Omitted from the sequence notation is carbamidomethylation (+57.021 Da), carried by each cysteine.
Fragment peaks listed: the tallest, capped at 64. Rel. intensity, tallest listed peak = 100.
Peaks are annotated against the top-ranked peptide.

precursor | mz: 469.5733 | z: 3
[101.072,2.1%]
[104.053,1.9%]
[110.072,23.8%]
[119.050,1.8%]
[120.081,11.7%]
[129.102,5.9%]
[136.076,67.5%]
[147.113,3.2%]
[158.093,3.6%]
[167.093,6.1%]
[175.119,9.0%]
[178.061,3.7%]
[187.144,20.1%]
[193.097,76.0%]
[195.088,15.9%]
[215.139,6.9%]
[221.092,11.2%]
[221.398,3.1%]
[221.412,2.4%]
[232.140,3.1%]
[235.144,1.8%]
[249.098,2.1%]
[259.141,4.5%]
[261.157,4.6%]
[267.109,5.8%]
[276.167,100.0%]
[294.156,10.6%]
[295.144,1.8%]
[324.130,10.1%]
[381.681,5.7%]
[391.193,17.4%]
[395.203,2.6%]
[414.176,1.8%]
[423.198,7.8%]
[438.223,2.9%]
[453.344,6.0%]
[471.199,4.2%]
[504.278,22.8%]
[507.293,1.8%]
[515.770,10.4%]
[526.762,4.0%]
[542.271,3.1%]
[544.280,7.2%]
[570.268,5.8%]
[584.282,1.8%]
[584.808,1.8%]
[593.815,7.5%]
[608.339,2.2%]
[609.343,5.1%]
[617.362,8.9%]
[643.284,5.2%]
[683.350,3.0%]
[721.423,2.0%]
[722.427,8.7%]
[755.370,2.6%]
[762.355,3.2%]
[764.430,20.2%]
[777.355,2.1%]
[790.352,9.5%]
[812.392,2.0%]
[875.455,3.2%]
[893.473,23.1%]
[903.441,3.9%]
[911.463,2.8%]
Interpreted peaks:
175.119 y1 +R
276.167 y2 +T
391.193 y3 +D
504.278 y4 +L
617.362 y5 +I
764.430 y6 +F
893.473 y7 +E
515.770 y8 2+ +H
544.280 y9 2+ +G
593.815 y10 2+ +V
221.092 b2 +GY
643.284 b6
790.352 b7 +F
903.441 b8 +I
158.093 y1-NH3
259.141 y2-NH3
875.455 y7-H2O
584.808 y10-H2O 2+
193.097 a2
762.355 a7
167.093 int GH-CO
195.088 int GH
249.098 int HE-H2O
267.109 int HE
294.156 int VGH
324.130 int GHE
414.176 int HEF
423.198 int VGHE
471.199 int GHEF
110.072 immonium H
120.081 immonium F
136.076 immonium Y
Best candidate: GYVGHEFILDTR
Confidence in the match: 99%
Elemental formula: C64H95N17O19 | Calculated mass: 1405.6990 Da | Mass error: -0.7 ppm | Share of listed intensity explained: 80% | Bonds covered: 10 of 11 | Protein: Glycine dehydrogenase (decarboxylating), mitochondrial (GLDC, P23378) | Residues: 857-868 | Protein's organism: Homo sapiens | Precursor neutral mass: 1405.698 Da | Order taken from the database: G1-Y2

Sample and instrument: Material from Homo sapiens was analysed. Experimental condition: material: kidney tissue; method: LC-MS/MS, Q Exactive HF. The digest was prepared with trypsin. How were the ions fragmented? By HCD.